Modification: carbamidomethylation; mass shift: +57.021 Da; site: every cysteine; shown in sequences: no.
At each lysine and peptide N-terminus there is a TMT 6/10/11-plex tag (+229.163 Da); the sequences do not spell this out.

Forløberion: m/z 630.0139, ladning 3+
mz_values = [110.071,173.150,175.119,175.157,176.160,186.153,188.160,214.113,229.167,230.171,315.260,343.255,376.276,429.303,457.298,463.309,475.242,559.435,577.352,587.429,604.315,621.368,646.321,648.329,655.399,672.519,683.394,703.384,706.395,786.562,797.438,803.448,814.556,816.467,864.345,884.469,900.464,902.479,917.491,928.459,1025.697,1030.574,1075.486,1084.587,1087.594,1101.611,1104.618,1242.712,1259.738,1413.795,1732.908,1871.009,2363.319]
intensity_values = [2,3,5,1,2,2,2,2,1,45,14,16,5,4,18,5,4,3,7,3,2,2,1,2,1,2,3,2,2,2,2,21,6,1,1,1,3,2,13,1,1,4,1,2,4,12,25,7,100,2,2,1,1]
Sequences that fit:
- KINPICNDHYR [very likely]
Modified residues: only the fixed ones; Monoisotopic mass: 1887.0191 Da; Intensity explained: 20%; Backbone bonds with an ion: 5 of 10; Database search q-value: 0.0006; Protein's organism: Homo sapiens; Precursor neutral mass: 1887.020 Da
Fragment assignments: {"y1": 175.119, "y3": 475.242, "y6": 864.345, "b1": 587.429, "b3": 814.556, "b8": 1413.795, "a1": 559.435, "a2": 672.519, "a3": 786.562, "imm. H": 110.071, "tag ion": 230.171}

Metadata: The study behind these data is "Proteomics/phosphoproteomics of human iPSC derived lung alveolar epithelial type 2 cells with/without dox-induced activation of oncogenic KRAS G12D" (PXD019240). This sample is of Homo sapiens origin. Recorded for this sample: strain: iPSC line with NKX2-1 GFP and SFTPC tdTomato reporters; material: iPSC-derived alveolar epithelial type 2 cells; genotype: doxycycline-inducible KRAS G12D in AAVS1; extract: whole proteome; tmt mix: doxycycline vs vehicle. The protein sample was treated with trypsin for digestion. Data were collected on Q Exactive HF-X. Fragments with a clear isotope pattern were recalculated as singly charged ions.